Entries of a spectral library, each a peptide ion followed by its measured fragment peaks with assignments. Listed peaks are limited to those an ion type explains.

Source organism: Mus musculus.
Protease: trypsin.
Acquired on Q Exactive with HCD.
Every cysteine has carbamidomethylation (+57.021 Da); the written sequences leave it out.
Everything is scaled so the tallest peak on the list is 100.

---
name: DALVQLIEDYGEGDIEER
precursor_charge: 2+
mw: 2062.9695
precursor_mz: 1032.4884
Mz: [175.119, 187.071, 300.155, 399.223, 546.285, 718.351, 904.405, 1023.980, 1182.485, 1311.549, 1424.628]
intensity: [30, 46, 100, 58, 32, 29, 51, 64, 43, 95, 70]
annotation: ["y1", "b2", "b3", "b4", "y4", "y6", "y8", "precursor-NH3++", "y10", "y11", "y12"]
Reliability: 99%

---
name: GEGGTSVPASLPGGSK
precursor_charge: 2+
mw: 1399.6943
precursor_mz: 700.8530
Mz: [129.103, 147.113, 159.076, 187.072, 216.098, 244.092, 291.164, 384.149, 402.160, 445.240, 471.186, 560.263, 570.249, 588.266, 795.430, 813.445, 912.508, 999.538]
intensity: [8, 3, 5, 8, 4, 5, 3, 6, 5, 47, 3, 3, 11, 5, 6, 100, 6, 10]
annotation: ["y1-H2O", "y1", "a2", "b2", "a3", "b3", "y3", "b5-H2O", "b5", "y5", "b6-H2O", "a7", "b7-H2O", "b7", "y9-H2O", "y9", "y10", "y11"]
Reliability: 99%

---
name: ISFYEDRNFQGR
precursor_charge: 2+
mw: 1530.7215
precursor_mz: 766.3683
Mz: [112.087, 120.081, 136.076, 158.093, 173.128, 175.119, 201.123, 330.181, 380.696, 389.209, 398.169, 446.723, 507.269, 621.310, 666.316, 757.365, 757.861, 875.409, 1004.454, 1167.509, 1400.620, 1401.609]
intensity: [14, 60, 30, 10, 15, 50, 10, 25, 9, 100, 11, 23, 9, 18, 9, 46, 51, 16, 19, 23, 10, 20]
annotation: ["immonium R-NH3", "immonium F", "immonium Y", "y1-NH3", "a2", "y1", "b2", "b3-H2O", "y6-NH3++", "y6++", "internal SFY", "y7++", "y4", "y5", "y10++", "precursor-H2O++", "precursor-NH3++", "y7-NH3", "y8-NH3", "y9-NH3", "y11-H2O", "y11-NH3"]
Reliability: 99%